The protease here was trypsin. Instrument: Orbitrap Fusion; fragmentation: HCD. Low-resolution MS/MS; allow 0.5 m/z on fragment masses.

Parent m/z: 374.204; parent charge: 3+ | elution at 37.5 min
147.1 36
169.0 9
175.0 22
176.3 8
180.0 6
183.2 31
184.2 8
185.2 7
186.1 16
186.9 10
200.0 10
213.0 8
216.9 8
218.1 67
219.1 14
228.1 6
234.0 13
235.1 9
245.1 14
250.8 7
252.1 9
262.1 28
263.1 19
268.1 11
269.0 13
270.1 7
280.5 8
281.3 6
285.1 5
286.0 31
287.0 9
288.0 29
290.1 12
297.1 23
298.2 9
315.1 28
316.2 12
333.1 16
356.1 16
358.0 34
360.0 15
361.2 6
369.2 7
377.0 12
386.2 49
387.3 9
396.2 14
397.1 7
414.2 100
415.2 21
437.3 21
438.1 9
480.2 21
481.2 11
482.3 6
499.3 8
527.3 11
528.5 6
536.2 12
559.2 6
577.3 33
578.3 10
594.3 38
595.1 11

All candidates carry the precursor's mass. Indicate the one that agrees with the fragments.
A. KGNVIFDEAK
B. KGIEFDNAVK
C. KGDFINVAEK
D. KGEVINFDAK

KGEVINFDAK, candidate D. Looking at matched b and y ions, we get 6 for A, 4 for B, 5 for C and 9 for D.

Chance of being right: 99%
Fragment annotation: y1 147.1; b2 186.1; y2 218.1; b3-H2O 297.1; b3 315.1; y3 333.1; b4-H2O 396.2; b4 414.2; b4 13C 415.2; y4 480.2; b5 527.3; y5 594.3; y5 13C 595.1